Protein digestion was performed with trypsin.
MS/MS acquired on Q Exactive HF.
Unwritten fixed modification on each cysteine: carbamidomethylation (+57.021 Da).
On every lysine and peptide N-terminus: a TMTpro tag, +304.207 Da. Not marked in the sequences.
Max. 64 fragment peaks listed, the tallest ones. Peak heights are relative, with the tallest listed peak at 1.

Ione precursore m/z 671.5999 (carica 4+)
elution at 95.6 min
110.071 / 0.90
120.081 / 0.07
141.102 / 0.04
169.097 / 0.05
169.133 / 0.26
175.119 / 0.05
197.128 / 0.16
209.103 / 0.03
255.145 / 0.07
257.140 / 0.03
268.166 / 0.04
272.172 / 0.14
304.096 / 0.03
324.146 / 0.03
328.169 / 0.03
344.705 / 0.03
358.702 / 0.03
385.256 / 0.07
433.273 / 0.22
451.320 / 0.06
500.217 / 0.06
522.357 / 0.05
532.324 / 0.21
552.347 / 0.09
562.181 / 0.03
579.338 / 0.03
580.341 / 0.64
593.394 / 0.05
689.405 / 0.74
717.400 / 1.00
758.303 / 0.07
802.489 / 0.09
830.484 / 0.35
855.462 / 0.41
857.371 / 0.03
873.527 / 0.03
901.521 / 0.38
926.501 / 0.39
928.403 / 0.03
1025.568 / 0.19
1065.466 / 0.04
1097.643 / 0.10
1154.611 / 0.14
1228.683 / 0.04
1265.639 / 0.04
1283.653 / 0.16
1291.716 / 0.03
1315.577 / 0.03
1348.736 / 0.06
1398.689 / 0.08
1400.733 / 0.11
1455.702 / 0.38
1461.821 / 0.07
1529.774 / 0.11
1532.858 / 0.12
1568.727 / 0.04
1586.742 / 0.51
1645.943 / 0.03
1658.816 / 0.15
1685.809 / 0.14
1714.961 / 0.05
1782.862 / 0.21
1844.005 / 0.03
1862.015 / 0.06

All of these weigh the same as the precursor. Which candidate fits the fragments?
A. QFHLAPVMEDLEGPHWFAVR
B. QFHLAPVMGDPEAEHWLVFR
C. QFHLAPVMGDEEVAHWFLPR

C; QFHLAPVMGDEEVAHWFLPR. Per candidate, the matched b and y ions number 12 for A, 15 for B and 24 for C.

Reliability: almost certain, 99%
Assigned peaks: 110.071: Imm-H, 120.081: Imm-F, 141.102: int AP-CO, 169.097: int AP, 169.133: int PV-CO, 175.119: y1, 197.128: int PV, 209.103: int AH, 255.145: y2-NH3, 268.166: int APV, 272.172: y2, 304.096: int MGD, 324.146: int HW, 328.169: int PVM, 385.256: y3, 433.273: b1, 500.217: int PVMGD, 532.324: y4, 552.347: a2, 580.341: b2, 689.405: a3, 717.400: b3, 802.489: a4, 830.484: b4, 855.462: y6, 873.527: a5, 901.521: b5, 926.501: y7, 1025.568: y8, 1097.643: b7, 1154.611: y9, 1228.683: b8, 1265.639: y10-H2O, 1283.653: y10, 1398.689: y11, 1400.733: b10, 1455.702: y12, 1529.774: b11, 1568.727: y13-H2O, 1586.742: y13, 1658.816: b12, 1685.809: y14, 1782.862: y15